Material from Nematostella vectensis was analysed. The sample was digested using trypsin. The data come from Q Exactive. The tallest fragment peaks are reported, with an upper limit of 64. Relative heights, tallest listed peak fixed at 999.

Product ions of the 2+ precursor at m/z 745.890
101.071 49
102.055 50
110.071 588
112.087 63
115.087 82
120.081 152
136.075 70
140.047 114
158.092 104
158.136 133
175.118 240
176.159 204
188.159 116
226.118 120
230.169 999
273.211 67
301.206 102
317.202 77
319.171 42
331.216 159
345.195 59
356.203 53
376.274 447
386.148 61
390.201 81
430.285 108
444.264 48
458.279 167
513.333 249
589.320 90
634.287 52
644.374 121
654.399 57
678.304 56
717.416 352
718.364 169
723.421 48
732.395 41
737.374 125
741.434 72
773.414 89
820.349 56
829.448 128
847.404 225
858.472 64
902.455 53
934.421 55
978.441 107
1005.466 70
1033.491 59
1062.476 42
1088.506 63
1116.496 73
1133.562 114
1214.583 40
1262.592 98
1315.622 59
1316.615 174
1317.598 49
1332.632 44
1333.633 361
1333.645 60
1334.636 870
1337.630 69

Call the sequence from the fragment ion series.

Charge 2+ and m/z 745.890 put the neutral mass of the precursor at 1489.765 Da.

y series, read from the C-terminus, starting from water plus a proton (19.018):
y1 376.274: +357.256 = K(+229.16)
y2 513.333: +137.059 = H
y3 644.374: +131.041 = M
y4 773.414: +129.040 = E
y5 902.455: +129.041 = E
y6 1033.491: +131.036 = M
From: last y ion; to: whole peptide (MH+); difference: 457.28 = tentatively D + L/I, or E + V, after taking off the terminal +229.16, order unknown

Here is the b series, read from the N-terminus and starting from a proton (1.007):
b2 458.279: +457.272 = tentatively D + L/I, or E + V, or M + P, after taking off the terminal +229.16, order unknown
b3 589.320: +131.041 = M
b4 718.364: +129.044 = E
b5 847.404: +129.040 = E
b6 978.441: +131.037 = M
Subtract the last b ion from the whole peptide (MH+, less water): 494.32 = tentatively H + K(+229.16), order unknown

From these steps alone: (457.272 Da)MEEMHK[TMT6plex].

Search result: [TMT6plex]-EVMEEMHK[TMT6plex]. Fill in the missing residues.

457.272: [TMT6plex]-EV, 457.274 by calculation
Peptide mass: 1489.767 Da (calculated).

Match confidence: 0.99
Assignments: 102.06: Imm-E, 110.07: Imm-H, 230.17: tag ion, 331.22: a1, 376.27: y1, 430.29: a2, 458.28: b2, 513.33: y2, 589.32: b3, 644.37: y3, 718.36: b4, 737.37: prec-NH3²⁺, 773.41: y4, 847.40: b5, 902.46: y5, 978.44: b6, 1033.49: y6